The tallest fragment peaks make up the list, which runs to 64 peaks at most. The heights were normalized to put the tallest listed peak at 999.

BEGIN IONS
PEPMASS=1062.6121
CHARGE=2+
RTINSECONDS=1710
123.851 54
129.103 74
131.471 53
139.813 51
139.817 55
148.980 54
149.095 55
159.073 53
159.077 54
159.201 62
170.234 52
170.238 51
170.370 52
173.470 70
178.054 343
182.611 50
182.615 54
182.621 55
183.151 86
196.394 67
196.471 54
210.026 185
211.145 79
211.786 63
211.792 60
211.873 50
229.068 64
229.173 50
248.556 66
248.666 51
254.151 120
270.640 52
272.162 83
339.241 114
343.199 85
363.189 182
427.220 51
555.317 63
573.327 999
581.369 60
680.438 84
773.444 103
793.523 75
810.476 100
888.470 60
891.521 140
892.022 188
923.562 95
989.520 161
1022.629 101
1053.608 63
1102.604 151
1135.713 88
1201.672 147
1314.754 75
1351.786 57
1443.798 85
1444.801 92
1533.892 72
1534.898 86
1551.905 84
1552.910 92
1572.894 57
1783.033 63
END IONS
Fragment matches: y1-H2O at 129.10 | internal-SA at 159.08 | internal-PI-CO at 183.15 | internal-PI at 211.15 | b3-H2O at 254.15 | b3 at 272.16 | internal-PIK at 339.24 | b4 at 343.20 | y3 at 363.19 | internal-PLSE at 427.22 | y5-H2O at 555.32 | y5 at 573.33 | internal-PIKEI at 581.37 | internal-PIKEIV at 680.44 | y7 at 773.44 | b8 at 810.48 | y8 at 888.47 | y16++ at 891.52 | y16++ 13C at 892.02 | b9 at 923.56 | y9 at 989.52 | b10 at 1022.63 | precursor-H2O++ at 1053.61 | y10 at 1102.60 | b11 at 1135.71 | y11 at 1201.67 | y12 at 1314.75 | b13 at 1351.79 | y13 at 1443.80 | y13 13C at 1444.80 | b15-H2O at 1533.89 | b15-H2O 13C at 1534.90 | b15 at 1551.91 | b15 13C at 1552.91
Candidate: LSAAPIKEIVITDSIPLSEK - very strong
Modifications: none | Elemental formula: C96H166N22O31 | Calculated mass: 2123.2089 Da | Share of listed intensity explained: 66% | Backbone bonds with an ion: 11 of 19 | Neutral mass: 2123.210 Da | Order not shown by the fragments: L1-A3, P5-K7, S14-I15, P16-L17, S18-K20

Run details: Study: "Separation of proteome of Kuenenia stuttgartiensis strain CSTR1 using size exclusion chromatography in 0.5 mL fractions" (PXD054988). Sample source (organism): Candidatus Kuenenia stuttgartensis. Recorded for this sample: run type: fraction series; strain: CSTR1; material: cell extract; extract: size exclusion fraction F17 (0.5 mL); fraction: F17. The sample was digested using trypsin. Spectra were acquired by HCD fragmentation; the instrument was Orbitrap Fusion.